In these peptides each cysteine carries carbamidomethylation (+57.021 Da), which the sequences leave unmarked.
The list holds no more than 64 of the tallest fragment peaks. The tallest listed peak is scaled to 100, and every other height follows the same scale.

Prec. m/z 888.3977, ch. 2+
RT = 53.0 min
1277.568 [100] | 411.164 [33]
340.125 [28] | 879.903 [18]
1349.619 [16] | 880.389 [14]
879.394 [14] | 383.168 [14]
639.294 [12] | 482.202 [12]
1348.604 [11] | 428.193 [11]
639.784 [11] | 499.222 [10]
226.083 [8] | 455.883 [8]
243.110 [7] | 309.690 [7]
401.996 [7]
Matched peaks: y11 at 1277.57; b4-NH3 at 411.16; b3-NH3 at 340.13; prec-H2O²⁺ 13C at 879.90; y12 13C at 1349.62; prec-H2O²⁺ at 879.39; y11²⁺ at 639.29; b5-NH3 at 482.20; y12 at 1348.60; b4 at 428.19; b5 at 499.22; b2-NH3 at 226.08; b2 at 243.11
Proposed peptides: {"QNNAAPEGEQTTCVEK": "about even"}

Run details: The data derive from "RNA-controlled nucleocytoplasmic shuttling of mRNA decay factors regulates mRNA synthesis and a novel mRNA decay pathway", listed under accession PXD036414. Sample species: Saccharomyces cerevisiae. Experimental condition: treatment: anti-FLAG pull-down (bait Xrn1-FLAG); extract: SDS-PAGE in-gel tryptic digest. Proteolysis was carried out with trypsin. Which instrument and fragmentation? Q Exactive and HCD.